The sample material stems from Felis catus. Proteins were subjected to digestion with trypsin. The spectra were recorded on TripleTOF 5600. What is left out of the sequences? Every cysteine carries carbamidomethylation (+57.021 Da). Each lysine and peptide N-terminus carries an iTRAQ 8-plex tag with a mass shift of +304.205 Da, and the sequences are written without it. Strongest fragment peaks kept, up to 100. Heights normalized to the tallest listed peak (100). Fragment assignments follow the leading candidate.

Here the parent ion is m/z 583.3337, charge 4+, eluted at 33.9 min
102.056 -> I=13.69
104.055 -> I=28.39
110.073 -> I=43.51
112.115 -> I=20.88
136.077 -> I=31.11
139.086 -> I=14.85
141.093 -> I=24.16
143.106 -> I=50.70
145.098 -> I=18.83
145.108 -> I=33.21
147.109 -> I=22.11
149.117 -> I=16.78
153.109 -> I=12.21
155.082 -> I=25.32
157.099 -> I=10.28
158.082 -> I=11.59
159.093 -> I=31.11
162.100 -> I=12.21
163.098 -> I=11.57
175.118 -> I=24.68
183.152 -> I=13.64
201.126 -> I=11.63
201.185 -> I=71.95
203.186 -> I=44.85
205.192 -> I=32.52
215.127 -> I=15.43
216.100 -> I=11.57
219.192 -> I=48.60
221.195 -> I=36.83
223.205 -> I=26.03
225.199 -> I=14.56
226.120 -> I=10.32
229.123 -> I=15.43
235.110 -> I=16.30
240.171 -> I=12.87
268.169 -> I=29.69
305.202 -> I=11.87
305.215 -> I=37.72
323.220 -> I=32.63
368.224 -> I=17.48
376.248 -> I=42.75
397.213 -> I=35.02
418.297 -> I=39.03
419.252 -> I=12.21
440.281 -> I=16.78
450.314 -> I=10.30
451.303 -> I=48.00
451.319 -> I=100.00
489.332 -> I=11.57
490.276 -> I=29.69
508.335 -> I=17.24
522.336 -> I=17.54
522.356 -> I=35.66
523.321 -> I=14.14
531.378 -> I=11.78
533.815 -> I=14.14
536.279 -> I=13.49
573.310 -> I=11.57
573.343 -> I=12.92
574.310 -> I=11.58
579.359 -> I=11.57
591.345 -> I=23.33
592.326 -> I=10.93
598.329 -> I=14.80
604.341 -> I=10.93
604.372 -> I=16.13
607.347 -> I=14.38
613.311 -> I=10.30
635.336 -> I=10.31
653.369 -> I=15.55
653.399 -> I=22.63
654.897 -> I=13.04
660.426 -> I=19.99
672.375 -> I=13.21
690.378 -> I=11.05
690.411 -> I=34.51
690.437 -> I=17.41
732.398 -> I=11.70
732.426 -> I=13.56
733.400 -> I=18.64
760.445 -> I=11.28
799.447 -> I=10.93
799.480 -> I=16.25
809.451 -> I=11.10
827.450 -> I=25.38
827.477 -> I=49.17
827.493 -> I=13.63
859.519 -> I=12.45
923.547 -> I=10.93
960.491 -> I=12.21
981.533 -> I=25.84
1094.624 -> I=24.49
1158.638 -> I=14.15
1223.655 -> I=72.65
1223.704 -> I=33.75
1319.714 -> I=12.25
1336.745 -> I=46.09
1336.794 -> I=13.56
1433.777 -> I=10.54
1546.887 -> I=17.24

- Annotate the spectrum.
  y1 (451.319), b9 (1223.655), b5 (827.477), b10 (1336.745), imm H (110.073), whole tag (305.215), y2 (522.356), b4 (690.411), imm M (104.055), b7 (981.533), b8 (1094.624), b3 (591.345), y3 (653.399), b12 (1546.887), PGLELP internal (607.347), imm E (102.056), b10-NH3 (1319.714), b1 (419.252), b3-NH3 (574.310), b5-H2O (809.451), b11 (1433.777)

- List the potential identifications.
  1. NATVHPGLELPLMMAK (confidence 99%)

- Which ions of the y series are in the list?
  y1, y2 and y3.

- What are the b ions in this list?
  b1, b3, b4, b5, b7, b8, b9, b10, b11 and b12.